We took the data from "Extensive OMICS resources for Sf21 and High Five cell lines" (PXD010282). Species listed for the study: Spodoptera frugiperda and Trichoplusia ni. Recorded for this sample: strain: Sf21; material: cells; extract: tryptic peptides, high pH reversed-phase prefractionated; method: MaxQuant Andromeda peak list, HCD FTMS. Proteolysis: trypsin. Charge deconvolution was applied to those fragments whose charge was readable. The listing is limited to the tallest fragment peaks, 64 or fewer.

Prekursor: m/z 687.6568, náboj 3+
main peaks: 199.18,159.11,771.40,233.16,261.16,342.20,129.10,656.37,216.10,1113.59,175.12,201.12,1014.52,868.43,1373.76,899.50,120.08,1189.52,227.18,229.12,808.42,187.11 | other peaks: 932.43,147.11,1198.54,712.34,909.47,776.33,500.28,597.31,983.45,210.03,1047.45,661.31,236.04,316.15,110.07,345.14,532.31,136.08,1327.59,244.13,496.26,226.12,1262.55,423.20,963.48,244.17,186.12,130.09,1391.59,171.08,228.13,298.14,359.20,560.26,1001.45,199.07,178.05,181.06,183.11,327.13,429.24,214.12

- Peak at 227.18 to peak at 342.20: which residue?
  For a gap of 115.02, the match is aspartate (D), with residue mass 115.03.

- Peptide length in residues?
  It has 18 residues.

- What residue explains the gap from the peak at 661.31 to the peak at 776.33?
  gap=115.02; residue=aspartate (D); residue mass=115.03

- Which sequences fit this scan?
  IIDLSQESQDGVDTHTM[Oxidation]R
Estimated probability: 99%
Other candidates: none close

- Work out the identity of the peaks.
  y1	175.12
y3	423.20
y4	560.26
y5	661.31
y6	776.33
y8	932.43
y9	1047.45
y11	1262.55
y12	1391.59
b2	227.18
b3	342.20
b9	1014.52
y3-CH4SO	359.20
y5-CH4SO	597.31
y6-CH4SO	712.34
y8-CH4SO	868.43
y9-CH4SO	983.45
y11-CH4SO	1198.54
y12-CH4SO	1327.59
a2	199.18
internal DLS-H2O	298.14
internal DLS	316.15
internal SQE-H2O	327.13
internal SQE	345.14
internal IDLS	429.24
H immonium	110.07